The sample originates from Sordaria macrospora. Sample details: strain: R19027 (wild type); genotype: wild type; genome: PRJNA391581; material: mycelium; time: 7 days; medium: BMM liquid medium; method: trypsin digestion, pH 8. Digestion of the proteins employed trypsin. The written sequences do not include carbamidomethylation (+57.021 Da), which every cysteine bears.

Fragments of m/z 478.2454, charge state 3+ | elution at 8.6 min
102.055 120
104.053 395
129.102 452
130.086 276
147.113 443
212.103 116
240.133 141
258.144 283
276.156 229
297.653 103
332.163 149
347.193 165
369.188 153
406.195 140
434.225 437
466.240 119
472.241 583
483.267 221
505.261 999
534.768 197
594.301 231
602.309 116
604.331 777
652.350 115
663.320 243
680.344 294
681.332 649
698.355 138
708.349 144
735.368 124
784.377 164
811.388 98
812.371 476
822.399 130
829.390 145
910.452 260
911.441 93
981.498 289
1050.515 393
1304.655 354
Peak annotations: 147.113 [y1+], 276.156 [y2+], 347.193 [y3+], 434.225 [y4+], 505.261 [y5+], 604.331 [y6+], 735.368 [y7+], 822.399 [y8+], 602.309 [y11++], 1304.655 [y12+], 483.267 [b4+], 698.355 [b6+], 829.390 [b7+], 129.102 [y1-H2O+], 130.086 [y1-NH3+], 258.144 [y2-H2O+], 212.103 [b2-H2O+], 369.188 [b3-NH3+], 466.240 [b4-NH3+], 594.301 [b5-NH3+], 297.653 [b5-NH3++], 680.344 [b6-H2O+], 681.332 [b6-NH3+], 811.388 [b7-H2O+], 812.371 [b7-NH3+], 406.195 [b7-H2O++], 910.452 [b8-H2O+], 911.441 [b8-NH3+], 981.498 [b9-H2O+], 534.768 [b10-H2O++], 472.241 [p-H2O+++], 102.055 [Imm-E], 104.053 [Imm-M]
First choice: QTRPQSMVASAEK
Conf.: 0.99
Elemental formula: C58H101N19O21S | Calculated monoisotopic mass: 1431.7140 Da | Bonds covered: 11 of 12 | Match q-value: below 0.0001 | Protein's organism: Sordaria macrospora | Residues the ladder does not order: R3-P4